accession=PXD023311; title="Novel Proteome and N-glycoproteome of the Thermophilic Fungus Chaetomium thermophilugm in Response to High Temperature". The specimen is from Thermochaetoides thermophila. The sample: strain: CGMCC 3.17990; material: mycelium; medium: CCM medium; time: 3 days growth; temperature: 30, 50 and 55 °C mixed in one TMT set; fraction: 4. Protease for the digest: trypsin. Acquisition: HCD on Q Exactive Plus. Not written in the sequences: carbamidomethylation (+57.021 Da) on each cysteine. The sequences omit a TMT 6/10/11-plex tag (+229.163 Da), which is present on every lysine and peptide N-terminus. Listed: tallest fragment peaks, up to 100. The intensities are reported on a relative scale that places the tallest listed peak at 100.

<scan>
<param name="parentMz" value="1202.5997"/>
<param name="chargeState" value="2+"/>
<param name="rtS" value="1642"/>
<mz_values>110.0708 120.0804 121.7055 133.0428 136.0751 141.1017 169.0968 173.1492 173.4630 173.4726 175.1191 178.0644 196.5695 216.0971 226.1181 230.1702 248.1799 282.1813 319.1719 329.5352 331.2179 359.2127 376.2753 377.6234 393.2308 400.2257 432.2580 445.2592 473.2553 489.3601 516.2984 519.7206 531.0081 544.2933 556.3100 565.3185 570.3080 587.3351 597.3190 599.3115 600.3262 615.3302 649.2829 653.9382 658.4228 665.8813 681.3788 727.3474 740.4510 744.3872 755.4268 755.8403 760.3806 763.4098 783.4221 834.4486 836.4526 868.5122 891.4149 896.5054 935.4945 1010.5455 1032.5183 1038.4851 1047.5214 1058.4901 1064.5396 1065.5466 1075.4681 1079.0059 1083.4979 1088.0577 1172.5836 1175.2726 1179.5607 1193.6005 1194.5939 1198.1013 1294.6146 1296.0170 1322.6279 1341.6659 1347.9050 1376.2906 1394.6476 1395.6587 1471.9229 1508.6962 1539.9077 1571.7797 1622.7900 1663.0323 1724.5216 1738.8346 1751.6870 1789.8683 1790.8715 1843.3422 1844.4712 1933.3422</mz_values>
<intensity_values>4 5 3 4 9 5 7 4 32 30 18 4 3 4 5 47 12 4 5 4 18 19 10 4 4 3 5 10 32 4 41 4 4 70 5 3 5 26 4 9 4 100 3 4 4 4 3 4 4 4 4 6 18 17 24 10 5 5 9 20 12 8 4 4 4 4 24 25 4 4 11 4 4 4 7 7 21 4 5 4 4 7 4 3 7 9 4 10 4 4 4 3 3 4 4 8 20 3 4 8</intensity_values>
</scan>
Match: ENAAPAINTNDETAFPSLGSR - very high
PTMs: only the fixed ones
Elemental formula: C99[13C]4H163N28[15N]O37
Theoretical neutral mass: 2403.1869 Da
Share of listed intensity explained: 62%
Ion assignments:
120.0804: imm F
141.1017: int. AP-CO
169.0968: int. AP
175.1191: y1
216.0971: int. NT
230.1702: tag ion
282.1813: int. PAI
319.1719: y3
331.2179: a1
359.2127: b1
432.2580: y4
445.2592: a2
473.2553: b2
516.2984: a3
544.2933: b3
587.3351: a4
597.3190: b4-H2O
599.3115: y6-NH3
615.3302: b4
755.4268: a6
763.4098: y7
783.4221: b6
834.4486: y8
868.5122: a7
896.5054: b7
935.4945: y9
1010.5455: b8
1047.5214: y10-NH3
1064.5396: y10
1065.5466: y10 isotope
1179.5607: y11
1193.6005: precursor-H2O 2+
1394.6476: y13
1395.6587: y13 isotope
1508.6962: y14
1789.8683: y17